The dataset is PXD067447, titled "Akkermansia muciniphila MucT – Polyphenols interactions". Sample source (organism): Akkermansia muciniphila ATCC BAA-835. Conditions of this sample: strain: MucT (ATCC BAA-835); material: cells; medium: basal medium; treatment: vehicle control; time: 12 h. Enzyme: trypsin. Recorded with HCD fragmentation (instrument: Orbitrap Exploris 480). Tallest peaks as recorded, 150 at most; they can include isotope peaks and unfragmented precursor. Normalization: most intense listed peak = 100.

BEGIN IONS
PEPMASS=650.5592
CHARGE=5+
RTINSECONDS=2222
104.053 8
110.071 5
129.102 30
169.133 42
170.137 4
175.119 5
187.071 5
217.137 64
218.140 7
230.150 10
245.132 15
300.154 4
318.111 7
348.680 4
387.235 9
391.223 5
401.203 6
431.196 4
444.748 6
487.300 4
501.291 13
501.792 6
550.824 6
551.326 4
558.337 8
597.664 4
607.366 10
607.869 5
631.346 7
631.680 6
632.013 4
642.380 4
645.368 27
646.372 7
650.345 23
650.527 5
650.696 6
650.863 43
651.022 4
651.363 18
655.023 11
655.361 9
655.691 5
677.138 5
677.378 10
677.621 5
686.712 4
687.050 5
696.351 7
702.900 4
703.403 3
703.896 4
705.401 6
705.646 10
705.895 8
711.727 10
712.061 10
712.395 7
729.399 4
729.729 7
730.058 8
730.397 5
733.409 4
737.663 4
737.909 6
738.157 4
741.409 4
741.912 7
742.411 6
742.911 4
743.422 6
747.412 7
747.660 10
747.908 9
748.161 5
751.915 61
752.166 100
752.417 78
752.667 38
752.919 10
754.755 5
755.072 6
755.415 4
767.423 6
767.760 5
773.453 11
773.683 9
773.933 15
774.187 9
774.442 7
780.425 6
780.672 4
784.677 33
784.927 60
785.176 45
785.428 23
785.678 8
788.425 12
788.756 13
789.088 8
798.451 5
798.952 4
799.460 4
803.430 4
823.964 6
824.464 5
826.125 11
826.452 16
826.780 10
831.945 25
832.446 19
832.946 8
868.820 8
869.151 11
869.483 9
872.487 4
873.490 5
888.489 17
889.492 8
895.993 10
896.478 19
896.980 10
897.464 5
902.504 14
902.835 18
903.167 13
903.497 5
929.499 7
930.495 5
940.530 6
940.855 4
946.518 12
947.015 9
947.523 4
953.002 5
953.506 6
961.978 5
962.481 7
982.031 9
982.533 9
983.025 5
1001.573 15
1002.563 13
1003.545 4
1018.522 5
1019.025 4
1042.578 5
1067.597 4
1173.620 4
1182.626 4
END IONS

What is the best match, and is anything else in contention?
IMGEITKITEGIATKGNYDLVLDKSAQALR (firm, 99%)

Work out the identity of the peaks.
| m/z | ion |
|---|---|
| 175.119 | y1 |
| 487.300 | y4 |
| 558.337 | y5 |
| 645.368 | y6 |
| 387.235 | y7^2 |
| 888.489 | y8 |
| 444.748 | y8^2 |
| 1001.573 | y9 |
| 501.291 | y9^2 |
| 550.824 | y10^2 |
| 607.366 | y11^2 |
| 803.430 | y14^2 |
| 831.945 | y15^2 |
| 895.993 | y16^2 |
| 597.664 | y16^3 |
| 946.518 | y17^2 |
| 631.346 | y17^3 |
| 982.031 | y18^2 |
| 655.023 | y18^3 |
| 711.727 | y20^3 |
| 788.425 | y22^3 |
| 826.125 | y23^3 |
| 902.504 | y25^3 |
| 245.132 | b2 |
| 431.196 | b4 |
| 1173.620 | b11 |
| 1018.522 | b19^2 |
| 217.137 | a2 |
| 300.154 | internal GEI |
| 318.111 | internal MGE |
| 401.203 | internal GEIT |
| 104.053 | immonium M |
| 218.140 | a2 iso1 |
| 501.792 | y9^2 iso1 |
| 551.326 | y10^2 iso1 |
| 607.869 | y11^2 iso1 |
| 631.680 | y17^3 iso1 |
| 632.013 | y17^3 iso2 |
| 646.372 | y6 iso1 |
| 655.361 | y18^3 iso1 |
| 655.691 | y18^3 iso2 |
| 712.061 | y20^3 iso1 |
| 712.395 | y20^3 iso2 |
| 788.756 | y22^3 iso1 |
| 789.088 | y22^3 iso2 |
| 826.452 | y23^3 iso1 |
| 826.780 | y23^3 iso2 |
| 832.446 | y15^2 iso1 |
| 832.946 | y15^2 iso2 |
| 889.492 | y8 iso1 |
| 902.835 | y25^3 iso1 |
| 903.167 | y25^3 iso2 |
| 903.497 | y25^3 iso3 |
| 947.015 | y17^2 iso1 |
| 947.523 | y17^2 iso2 |
| 982.533 | y18^2 iso1 |
| 1019.025 | b19^2 iso1 |

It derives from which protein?
Outer membrane chaperone Skp (OmpH) (Amuc_0405, B2UND1), residues 133 to 162.

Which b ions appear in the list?
b2, b4, b11 and b19.

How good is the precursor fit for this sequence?
The error is +3.4 ppm, given a calculated m/z of 650.5570.

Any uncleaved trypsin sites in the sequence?
3, namely after K7, K15 and K24.